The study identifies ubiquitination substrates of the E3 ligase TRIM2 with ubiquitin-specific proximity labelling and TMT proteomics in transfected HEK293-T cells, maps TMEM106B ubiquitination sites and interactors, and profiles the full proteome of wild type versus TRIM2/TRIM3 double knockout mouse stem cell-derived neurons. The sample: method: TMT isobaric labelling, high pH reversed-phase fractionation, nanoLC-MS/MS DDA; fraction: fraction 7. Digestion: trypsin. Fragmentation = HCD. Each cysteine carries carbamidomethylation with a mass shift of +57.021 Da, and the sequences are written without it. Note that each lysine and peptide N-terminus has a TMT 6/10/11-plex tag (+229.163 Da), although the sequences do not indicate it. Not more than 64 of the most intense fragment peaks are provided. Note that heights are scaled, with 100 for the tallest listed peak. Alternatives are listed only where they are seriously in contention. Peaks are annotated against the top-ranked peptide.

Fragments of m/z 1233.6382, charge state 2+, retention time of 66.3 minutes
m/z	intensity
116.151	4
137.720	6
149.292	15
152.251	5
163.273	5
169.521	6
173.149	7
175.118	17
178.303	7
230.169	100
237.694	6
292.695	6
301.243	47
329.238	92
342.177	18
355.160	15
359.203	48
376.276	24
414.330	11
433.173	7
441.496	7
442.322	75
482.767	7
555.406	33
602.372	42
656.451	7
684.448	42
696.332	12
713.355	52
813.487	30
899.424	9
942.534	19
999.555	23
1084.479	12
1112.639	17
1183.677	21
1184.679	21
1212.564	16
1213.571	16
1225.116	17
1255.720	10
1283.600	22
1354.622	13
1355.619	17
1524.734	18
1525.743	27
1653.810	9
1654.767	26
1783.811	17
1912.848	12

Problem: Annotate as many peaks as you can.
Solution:
- 175.118: y1
- 359.203: y3
- 713.355: y6
- 899.424: y8
- 1212.564: y12
- 1283.600: y13
- 1354.622: y14
- 1524.734: y16
- 329.238: b1
- 442.322: b2
- 555.406: b3
- 684.448: b4
- 813.487: b5
- 942.534: b6
- 999.555: b7
- 1112.639: b8
- 1183.677: b9
- 342.177: y3-NH3
- 696.332: y6-NH3
- 301.243: a1
- 414.330: a2
- 656.451: a4
- 1225.116: parent-NH3++
- 355.160: internal EPQ
- 230.169: cleaved tag
- 1184.679: b9 M+1
- 1213.571: y12 M+1
- 1355.619: y14 M+1
- 1525.743: y16 M+1

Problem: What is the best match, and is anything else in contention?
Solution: VLLEEEGLAAGAGQGEPQEPSR (0.99)

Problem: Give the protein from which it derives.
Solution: 182 kDa tankyrase-1-binding protein (Tnks1bp1, P58871, Mus musculus), residues 1470 to 1491.

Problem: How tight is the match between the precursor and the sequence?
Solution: Since the calculated m/z is 1233.6373, the error works out to +0.7 ppm.

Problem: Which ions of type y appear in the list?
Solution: y1, y3, y6, y8, y12, y13, y14 and y16.

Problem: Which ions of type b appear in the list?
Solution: b1, b2, b3, b4, b5, b6, b7, b8 and b9.